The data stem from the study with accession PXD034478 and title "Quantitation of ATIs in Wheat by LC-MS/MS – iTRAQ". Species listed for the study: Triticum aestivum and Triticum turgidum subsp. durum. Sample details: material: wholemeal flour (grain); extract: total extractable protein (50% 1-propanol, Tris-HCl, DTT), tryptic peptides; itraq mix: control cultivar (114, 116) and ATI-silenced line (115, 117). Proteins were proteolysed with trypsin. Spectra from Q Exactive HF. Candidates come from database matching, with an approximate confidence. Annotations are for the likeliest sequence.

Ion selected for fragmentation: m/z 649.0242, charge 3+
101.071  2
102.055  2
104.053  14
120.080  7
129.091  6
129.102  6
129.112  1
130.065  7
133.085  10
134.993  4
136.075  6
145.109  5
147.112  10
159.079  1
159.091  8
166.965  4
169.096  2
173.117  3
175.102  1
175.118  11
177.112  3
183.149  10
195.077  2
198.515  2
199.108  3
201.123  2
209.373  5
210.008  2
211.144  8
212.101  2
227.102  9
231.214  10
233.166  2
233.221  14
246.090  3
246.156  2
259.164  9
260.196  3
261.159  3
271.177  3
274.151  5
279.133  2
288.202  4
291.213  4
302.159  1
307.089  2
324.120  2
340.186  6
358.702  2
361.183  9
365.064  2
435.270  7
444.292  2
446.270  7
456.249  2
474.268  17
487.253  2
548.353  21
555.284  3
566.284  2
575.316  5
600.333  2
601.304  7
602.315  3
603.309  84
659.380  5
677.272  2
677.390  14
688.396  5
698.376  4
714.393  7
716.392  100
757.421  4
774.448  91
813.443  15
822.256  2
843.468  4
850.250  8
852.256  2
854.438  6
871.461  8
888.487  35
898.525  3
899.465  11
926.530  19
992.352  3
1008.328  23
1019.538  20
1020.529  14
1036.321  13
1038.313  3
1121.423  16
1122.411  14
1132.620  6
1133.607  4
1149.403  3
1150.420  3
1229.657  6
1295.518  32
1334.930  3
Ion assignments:
175.118: y(1)
288.202: y(2)
435.270: y(3)
548.353: y(4)
677.390: y(5)
774.448: y(6)
888.487: y(7)
1019.538: y(8)
1132.620: y(9)
1229.657: y(10)
274.151: b(1)
361.183: b(2)
474.268: b(3)
603.309: b(4)
716.392: b(5)
813.443: b(6)
926.530: b(7)
271.177: y(2)-NH3
659.380: y(5)-H2O
757.421: y(6)-NH3
871.461: y(7)-NH3
698.376: b(5)-H2O
246.156: a(1)
446.270: a(3)
575.316: a(4)
688.396: a(5)
183.149: int. LP-CO
199.108: int. PE-CO
201.123: int. SI
211.144: int. LP
212.101: int. NP
227.102: int. PE
233.166: int. LF-CO
246.090: int. MN
261.159: int. LF
340.186: int. ELP
487.253: int. PELF
600.333: int. PELFL
102.055: imm E
104.053: imm M
120.080: imm F
129.112: imm R
145.109: tag ion
Match: [+144.1021]-ESIELPLMNPELFLR - 99%
Modifications: an iTRAQ 4-plex tag on the N-terminus | Theoretical neutral mass: 1944.0512 Da | Share of listed intensity explained: 64% | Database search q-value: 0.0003 | Observed mass: 1944.051 Da